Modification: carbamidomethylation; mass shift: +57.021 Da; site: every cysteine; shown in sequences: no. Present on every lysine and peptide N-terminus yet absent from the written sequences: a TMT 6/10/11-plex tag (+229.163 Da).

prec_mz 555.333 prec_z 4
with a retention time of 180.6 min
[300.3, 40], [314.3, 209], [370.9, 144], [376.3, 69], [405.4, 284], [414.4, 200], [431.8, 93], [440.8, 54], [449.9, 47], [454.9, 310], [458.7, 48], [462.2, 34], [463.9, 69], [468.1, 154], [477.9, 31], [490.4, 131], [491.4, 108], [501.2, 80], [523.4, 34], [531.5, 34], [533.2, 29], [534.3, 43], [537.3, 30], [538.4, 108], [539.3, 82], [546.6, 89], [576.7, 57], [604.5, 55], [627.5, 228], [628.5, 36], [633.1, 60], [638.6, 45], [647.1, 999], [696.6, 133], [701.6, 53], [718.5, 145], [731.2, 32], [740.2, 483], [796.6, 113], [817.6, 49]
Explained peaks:
- y1 +K, 376.3
- y2 +D, 491.4
- y3 +L, 604.5
- y4 +N, 718.5
- y5 +V, 817.6
- y6^2 +H, 477.9
- y7^2 +I, 534.3
- y9^2 +PQ, 647.1
- y9^3, 431.8
- y10^2 +V, 696.6
- y11^2 +S, 740.2
- y12^2 +L, 796.6
- b2 +IF, 490.4
- b3 +H, 627.5
- b3^2, 314.3
- b4^2 +L, 370.9
- b5^2 +S, 414.4
- b6^2 +V, 463.9
- b9^2 +PQI, 633.1
- b10^2 +H, 701.6
- b10^3, 468.1
- b3 isotope, 628.5
Candidates:
- IFHLSVPQIHVNLDK, probability 99%
Modifications: only the fixed ones
Calculated mass: 2217.3040 Da
Matched intensity: 72%
Bond coverage: 12 of 14
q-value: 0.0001
From protein: A-kinase anchor protein 11 (AKAP11, Q9UKA4)
Residues: 1632-1646
Protein's organism: Homo sapiens
Measured neutral mass: 2217.303 Da
Residues whose order the peaks leave open: I1-F2, P7-Q8

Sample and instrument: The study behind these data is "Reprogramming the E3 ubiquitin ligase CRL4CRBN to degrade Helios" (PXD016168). The origin of the sample is Homo sapiens. The sample: run type: fraction series; strain: Jurkat; material: cells; health: T-cell acute lymphoblastic leukemia cell line; time: 4 hours; tmt channels: vehicle (DMSO) x3, ALV1 1 µM, ALV2 1 µM; fraction: 14. Proteins were proteolysed with trypsin. The mass spectrometer used was Orbitrap Fusion Lumos, with CID as the fragmentation method. Expect fragment mass errors of up to 0.5 m/z.